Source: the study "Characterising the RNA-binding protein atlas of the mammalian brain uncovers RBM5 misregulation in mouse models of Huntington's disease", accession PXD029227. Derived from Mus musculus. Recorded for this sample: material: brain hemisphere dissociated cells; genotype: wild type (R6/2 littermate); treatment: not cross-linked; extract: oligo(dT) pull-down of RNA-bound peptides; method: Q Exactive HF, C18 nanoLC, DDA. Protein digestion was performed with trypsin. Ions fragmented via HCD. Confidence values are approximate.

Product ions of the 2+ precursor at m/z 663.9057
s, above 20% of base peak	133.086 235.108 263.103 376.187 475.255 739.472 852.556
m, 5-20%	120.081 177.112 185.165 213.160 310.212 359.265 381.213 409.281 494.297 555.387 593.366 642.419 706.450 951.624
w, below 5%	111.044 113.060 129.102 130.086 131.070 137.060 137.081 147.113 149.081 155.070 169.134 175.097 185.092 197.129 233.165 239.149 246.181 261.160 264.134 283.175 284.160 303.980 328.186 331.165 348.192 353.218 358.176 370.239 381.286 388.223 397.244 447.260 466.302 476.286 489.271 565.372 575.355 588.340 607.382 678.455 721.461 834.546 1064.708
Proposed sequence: DFLVIPSPVLVK
Assignment confidence: 99%
Mods: none
Calculated mass: 1325.7959 Da
Bond coverage: 9 of 11
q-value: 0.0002
From protein: Phosphatidylinositol 4-kinase alpha (Pi4ka, E9Q3L2)
Position in protein: 512-523
Labelled peaks: 120.081 = immonium F; 129.102 = y1-H2O; 130.086 = y1-NH3; 147.113 = y1; 169.134 = internal-PV-CO; 185.092 = internal-PS; 185.165 = internal-LV-CO; 197.129 = internal-PV; 213.160 = internal-LV; 233.165 = internal-FL-CO; 235.108 = a2; 246.181 = y2; 261.160 = internal-FL; 263.103 = b2; 284.160 = internal-SPV; 310.212 = internal-VIP; 348.192 = a3; 358.176 = b3-H2O; 359.265 = y3; 370.239 = y7++; 376.187 = b3; 381.213 = internal-PSPV; 397.244 = internal-VIPS; 409.281 = internal-PVLV; 447.260 = a4; 475.255 = b4; 494.297 = internal-PSPVL; 555.387 = y5; 588.340 = b5; 593.366 = internal-PSPVLV; 642.419 = y6; 721.461 = y7-H2O; 739.472 = y7; 834.546 = y8-H2O; 852.556 = y8; 951.624 = y9; 1064.708 = y10